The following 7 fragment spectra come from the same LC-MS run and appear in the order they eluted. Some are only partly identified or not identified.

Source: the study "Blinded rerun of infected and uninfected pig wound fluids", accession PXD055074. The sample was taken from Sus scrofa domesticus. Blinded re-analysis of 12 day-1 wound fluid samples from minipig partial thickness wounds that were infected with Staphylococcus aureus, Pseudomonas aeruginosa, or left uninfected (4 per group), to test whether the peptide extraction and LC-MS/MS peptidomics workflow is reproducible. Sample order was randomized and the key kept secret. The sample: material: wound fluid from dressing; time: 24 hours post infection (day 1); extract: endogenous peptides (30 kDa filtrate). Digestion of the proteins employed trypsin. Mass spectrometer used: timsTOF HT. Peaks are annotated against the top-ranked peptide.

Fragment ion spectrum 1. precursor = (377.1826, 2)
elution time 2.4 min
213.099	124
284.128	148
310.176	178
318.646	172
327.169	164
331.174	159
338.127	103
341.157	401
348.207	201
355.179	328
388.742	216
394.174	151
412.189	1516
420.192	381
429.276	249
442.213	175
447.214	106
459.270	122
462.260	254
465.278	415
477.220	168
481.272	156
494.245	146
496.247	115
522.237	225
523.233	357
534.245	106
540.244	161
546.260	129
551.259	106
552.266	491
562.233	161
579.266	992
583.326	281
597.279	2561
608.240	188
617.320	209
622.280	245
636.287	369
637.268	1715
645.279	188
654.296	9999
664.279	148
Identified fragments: y2 = 213.099, y4 = 341.157, y5 = 412.189, y6 = 540.244, y7 = 597.279, y8 = 654.296, y6-NH3 = 523.233, y8-NH3 = 637.268
Matches:
  VGGQAGAHG | near certain, 99%
PTMs: none; Bond coverage: 6 of 8

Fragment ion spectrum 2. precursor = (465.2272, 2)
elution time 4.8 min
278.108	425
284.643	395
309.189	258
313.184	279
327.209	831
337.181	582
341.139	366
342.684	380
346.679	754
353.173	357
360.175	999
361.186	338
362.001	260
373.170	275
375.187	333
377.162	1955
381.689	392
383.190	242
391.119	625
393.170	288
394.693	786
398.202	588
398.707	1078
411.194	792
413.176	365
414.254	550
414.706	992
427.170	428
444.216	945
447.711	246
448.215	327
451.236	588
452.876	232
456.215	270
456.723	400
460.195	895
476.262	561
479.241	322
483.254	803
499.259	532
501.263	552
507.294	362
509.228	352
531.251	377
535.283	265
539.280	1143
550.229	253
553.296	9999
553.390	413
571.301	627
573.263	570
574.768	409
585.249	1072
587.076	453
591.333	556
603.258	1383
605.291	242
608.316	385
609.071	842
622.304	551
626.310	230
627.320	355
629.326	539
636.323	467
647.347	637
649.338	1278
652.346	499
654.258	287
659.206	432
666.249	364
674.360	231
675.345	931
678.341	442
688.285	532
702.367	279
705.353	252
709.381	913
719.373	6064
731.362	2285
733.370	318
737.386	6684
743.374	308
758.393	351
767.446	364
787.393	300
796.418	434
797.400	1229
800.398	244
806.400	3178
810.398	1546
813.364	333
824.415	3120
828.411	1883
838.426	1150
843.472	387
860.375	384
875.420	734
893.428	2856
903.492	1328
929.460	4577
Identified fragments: y4 = 377.162, y6 = 603.258, y7 = 731.362, y8 = 828.411, y8++ = 414.706, b3 = 327.209, b5 = 553.296, b7 = 737.386, b8 = 824.415, y6-H2O = 585.249, y8-H2O = 810.398, b3-H2O = 309.189, b5-H2O = 535.283, b7-H2O = 719.373, b8-H2O = 806.400, a8 = 796.418, p-NH3++ = 456.723, p = 929.460
Matches:
  TPKPEPSSS | near certain, 99%
PTMs: none; Bond coverage: 6 of 8

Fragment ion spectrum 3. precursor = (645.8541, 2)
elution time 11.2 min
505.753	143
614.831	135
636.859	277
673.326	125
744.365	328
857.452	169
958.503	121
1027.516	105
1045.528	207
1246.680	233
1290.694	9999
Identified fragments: b6 = 673.326, b7 = 744.365, b8 = 857.452, b9 = 958.503, b10 = 1045.528, b10-H2O = 1027.516, p-H2O++ = 636.859
Matches:
  TRTAQDALTSVK | very likely, 90%
PTMs: none; Bond coverage: 5 of 11

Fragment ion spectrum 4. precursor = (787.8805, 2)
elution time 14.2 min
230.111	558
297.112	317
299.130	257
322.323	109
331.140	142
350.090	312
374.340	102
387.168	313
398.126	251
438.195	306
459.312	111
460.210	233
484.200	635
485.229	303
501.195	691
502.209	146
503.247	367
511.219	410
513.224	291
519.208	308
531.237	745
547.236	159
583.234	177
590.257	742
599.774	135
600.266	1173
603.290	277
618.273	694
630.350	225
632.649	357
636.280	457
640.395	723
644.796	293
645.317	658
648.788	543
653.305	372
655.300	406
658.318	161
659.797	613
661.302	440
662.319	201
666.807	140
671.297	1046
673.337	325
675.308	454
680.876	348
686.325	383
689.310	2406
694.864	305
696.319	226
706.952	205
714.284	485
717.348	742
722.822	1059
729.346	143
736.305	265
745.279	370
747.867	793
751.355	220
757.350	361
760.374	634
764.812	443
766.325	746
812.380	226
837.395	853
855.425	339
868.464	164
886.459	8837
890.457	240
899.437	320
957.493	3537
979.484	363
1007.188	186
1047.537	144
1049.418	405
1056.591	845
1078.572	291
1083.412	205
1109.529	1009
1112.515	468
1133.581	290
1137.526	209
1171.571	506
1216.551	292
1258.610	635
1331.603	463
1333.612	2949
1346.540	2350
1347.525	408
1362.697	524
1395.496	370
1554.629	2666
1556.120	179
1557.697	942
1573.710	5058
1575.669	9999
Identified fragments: y8 = 886.459, y9 = 957.493, y11 = 1171.571, y12 = 1258.610, y13++ = 673.337, b3 = 230.111, b6 = 519.208, b7 = 618.273, b8 = 689.310, y6-NH3 = 675.308, b4-H2O = 299.130, b6-H2O = 501.195, b7-H2O = 600.266, b8-H2O = 671.297
Matches:
  SAASSDVAPPETDISK | very likely, 85%
PTMs: none; Bond coverage: 6 of 15

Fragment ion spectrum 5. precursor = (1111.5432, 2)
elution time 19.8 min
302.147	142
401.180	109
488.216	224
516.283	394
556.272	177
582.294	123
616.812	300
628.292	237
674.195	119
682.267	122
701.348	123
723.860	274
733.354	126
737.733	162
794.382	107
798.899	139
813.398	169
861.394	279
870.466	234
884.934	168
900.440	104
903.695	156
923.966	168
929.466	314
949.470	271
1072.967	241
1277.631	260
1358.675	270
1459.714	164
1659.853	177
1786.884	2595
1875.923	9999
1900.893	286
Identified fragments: nothing assigned
Matches: no reliable match

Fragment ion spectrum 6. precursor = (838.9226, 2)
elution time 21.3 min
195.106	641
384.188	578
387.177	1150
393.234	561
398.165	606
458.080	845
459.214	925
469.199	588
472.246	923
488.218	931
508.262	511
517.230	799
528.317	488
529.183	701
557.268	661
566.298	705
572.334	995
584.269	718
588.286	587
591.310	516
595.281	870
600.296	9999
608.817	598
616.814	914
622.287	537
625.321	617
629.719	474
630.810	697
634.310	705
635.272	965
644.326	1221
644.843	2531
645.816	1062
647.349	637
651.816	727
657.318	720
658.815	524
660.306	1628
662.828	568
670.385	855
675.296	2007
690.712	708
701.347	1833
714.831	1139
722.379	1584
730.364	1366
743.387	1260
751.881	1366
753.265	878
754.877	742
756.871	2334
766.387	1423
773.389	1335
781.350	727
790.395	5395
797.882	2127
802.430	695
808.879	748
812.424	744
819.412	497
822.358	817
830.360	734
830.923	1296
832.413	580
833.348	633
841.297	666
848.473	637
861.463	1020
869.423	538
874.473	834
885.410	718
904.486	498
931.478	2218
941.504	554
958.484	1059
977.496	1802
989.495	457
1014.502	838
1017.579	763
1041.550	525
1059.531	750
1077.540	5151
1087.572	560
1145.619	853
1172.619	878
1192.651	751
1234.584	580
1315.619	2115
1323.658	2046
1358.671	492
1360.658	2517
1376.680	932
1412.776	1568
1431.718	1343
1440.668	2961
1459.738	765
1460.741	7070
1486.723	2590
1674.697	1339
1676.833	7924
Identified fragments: y7 = 790.395, y10 = 1077.540, y13 = 1376.680, b6 = 600.296, b7 = 701.347, b13 = 1360.658, b14 = 1459.738, b14++ = 730.364, y9-H2O = 958.484, y10-H2O = 1059.531, y11-H2O = 1172.619, y13-H2O = 1358.671, y14-H2O = 1486.723, b4-H2O = 398.165, b5-H2O = 469.199, b9-H2O = 869.423, b15-H2O++ = 756.871, p = 1676.833
Matches:
  TAQDALTSVKESEVAQ | toss-up, 60%

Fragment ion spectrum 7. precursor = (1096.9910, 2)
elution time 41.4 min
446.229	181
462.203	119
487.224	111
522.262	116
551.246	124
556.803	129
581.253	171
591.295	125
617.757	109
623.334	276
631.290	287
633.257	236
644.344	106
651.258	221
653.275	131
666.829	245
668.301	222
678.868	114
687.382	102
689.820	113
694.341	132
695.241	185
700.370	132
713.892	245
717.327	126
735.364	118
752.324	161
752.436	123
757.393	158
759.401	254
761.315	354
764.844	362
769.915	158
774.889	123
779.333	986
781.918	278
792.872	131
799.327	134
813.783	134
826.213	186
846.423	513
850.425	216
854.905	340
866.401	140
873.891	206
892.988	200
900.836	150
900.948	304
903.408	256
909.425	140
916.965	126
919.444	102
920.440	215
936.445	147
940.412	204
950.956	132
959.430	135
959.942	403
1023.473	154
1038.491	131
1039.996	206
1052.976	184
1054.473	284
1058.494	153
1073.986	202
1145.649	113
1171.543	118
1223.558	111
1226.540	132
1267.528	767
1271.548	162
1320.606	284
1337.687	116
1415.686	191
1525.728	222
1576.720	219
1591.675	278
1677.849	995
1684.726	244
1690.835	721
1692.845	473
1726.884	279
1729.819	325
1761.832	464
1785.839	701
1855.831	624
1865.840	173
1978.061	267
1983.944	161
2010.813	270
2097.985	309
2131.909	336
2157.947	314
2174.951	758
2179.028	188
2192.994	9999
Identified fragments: y6 = 551.246, y9 = 909.425, y10 = 1023.473, b6 = 651.258, b7 = 779.333, b17++ = 959.430, b6-H2O = 633.257, b7-H2O = 761.315, b11-NH3 = 1267.528
Matches:
  TTADDFQPFFNEKTFGAGEA | likely, 70%